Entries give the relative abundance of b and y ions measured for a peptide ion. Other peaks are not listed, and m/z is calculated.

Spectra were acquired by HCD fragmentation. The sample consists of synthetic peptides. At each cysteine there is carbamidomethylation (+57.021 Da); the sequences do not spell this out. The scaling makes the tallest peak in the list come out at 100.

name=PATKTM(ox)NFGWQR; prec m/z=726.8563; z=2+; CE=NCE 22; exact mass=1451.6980
       m/z  Rel. Int.        ion
   169.097         17         b2
   175.119         22         y1
   270.145         31         b3
   303.178         20         y2
   398.240         49         b4
   499.287         14         b5
   546.278         40         y4
   592.287         38      y9 2+
   642.811        100     y10 2+
   646.323         16         b6
   678.330         43     y11 2+
   693.347         12         y5
   807.390         23         y6
   907.434         11         b8
   954.425         36         y7
   964.456         13         b9
  1055.473         81         y8
  1150.535         13        b10
  1278.594         26        b11

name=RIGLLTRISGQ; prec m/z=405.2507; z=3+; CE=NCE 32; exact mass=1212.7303
       m/z  Rel. Int.        ion
   147.076         32         y1
   204.098          9         y2
   270.192          7         b2
   327.214         51         b3
   405.769         52      b7 2+
   440.298        100         b4
   462.311          5      b8 2+
   505.827         14      b9 2+
   534.338         54     b10 2+
   553.382         22         b5
   560.315         11         y5
   654.430          7         b6
   661.363         41         y6
   774.447          5         y7

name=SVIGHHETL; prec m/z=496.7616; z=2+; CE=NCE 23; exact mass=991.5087
       m/z  Rel. Int.        ion
   132.102         11         y1
   187.108         57         b2
   233.150         16         y2
   300.192         12         b3
   380.690         19      b7 2+
   403.711         97      y7 2+
   431.214         71      b8 2+
   453.246          9      y8 2+
   499.251          9         y4
   631.331         10         b6
   636.310         10         y5
   693.331         62         y6
   760.374         20         b7
   806.416        100         y7

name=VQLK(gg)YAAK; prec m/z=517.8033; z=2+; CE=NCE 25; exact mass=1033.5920
       m/z  Rel. Int.        ion
   147.113          8         y1
   218.150          5         y2
   228.134         52         b2
   289.187          5         y3
   341.218          7         b3
   404.240          4      y6 2+
   452.250         13         y4
   468.269         14      y7 2+
   583.356          4         b4
   694.388         26         y5
   807.472        100         y6
   817.457          3         b6
   888.494          5         b7
   935.531         10         y7

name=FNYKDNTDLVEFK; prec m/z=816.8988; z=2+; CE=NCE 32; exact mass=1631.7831
       m/z  Rel. Int.        ion
   147.113         39         y1
   262.119        100         b2
   294.181         82         y2
   423.224         34         y3
   425.182         12         b3
   442.201          2      b7 2+
   499.714          9      b8 2+
   522.292         16         y4
   553.277          2         b4
   556.256          4      b9 2+
   604.812         15     y10 2+
   635.376         20         y5
   668.304          9         b5
   670.312          3     b11 2+
   686.343         15     y11 2+
   743.365          8     y12 2+
   750.403          8         y6
   782.347          3         b6
   851.451          7         y7
   883.394          2         b7
   965.494         13         y8
   998.421         12         b8
  1080.521         39         y9
  1111.505          9         b9
  1208.616         17        y10
  1339.616          4        b11
  1371.679          7        y11

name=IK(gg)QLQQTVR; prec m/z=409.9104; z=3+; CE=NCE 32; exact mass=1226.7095
       m/z  Rel. Int.        ion
   175.119         63         y1
   242.648          4      b3 2+
   274.187         19         y2
   356.229         15         b2
   375.235         60         y3
   484.288         67         b3
   503.294        100         y4
   597.372         11         b4
   631.352         19         y5
   725.430          4         b5
   744.436          5         y6

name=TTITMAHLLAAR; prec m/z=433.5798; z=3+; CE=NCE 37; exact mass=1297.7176
       m/z  Rel. Int.        ion
   175.119         23         y1
   203.103         21         b2
   246.156          9         y2
   316.187          4         b3
   317.193         26         y3
   340.714         49      y6 2+
   376.232         19      y7 2+
   430.277         79         y4
   441.753          9      y8 2+
   492.276         16      y9 2+
   543.361        100         y5
   680.420         53         y6
   751.457         57         y7
   882.498         27         y8
   983.545         20         y9

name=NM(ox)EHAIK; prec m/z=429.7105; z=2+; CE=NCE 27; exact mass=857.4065
       m/z  Rel. Int.        ion
   147.113         81         y1
   260.197         26         y2
   262.086         36         b2
   300.116          2      b5 2+
   331.234         30         y3
   372.689         52      y6 2+
   391.128          7         b3
   468.293         35         y4
   528.187         16         b4
   597.336        100         y5
   599.224         44         b5
   712.308         38         b6
   744.371         22         y6

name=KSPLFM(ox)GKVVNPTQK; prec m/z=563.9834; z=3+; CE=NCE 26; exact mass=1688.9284
       m/z  Rel. Int.        ion
   147.113          9         y1
   216.134         17         b2
   473.272          9         y4
   502.784          4      b9 2+
   552.318          9     b10 2+
   559.305          9     y10 2+
   587.315          9         y5
   632.840          9     y11 2+
   686.383          9         y6
   737.908        100     y13 2+
   772.419          9     b14 2+
   781.424         52     y14 2+
   785.452          9         y7

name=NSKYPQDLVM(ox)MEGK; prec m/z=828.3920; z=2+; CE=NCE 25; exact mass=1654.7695
       m/z  Rel. Int.        ion
   147.113         10         y1
   204.134         10         y2
   330.177         24         b3
   493.241         67         b4
   611.253         10         y5
   710.321          5         y6
   727.855         19     y12 2+
   771.371         10     y13 2+
   823.405         10         y7
   833.379          5         b7
  1163.543        100        y10
  1326.607         33        y11
  1452.650          5        b12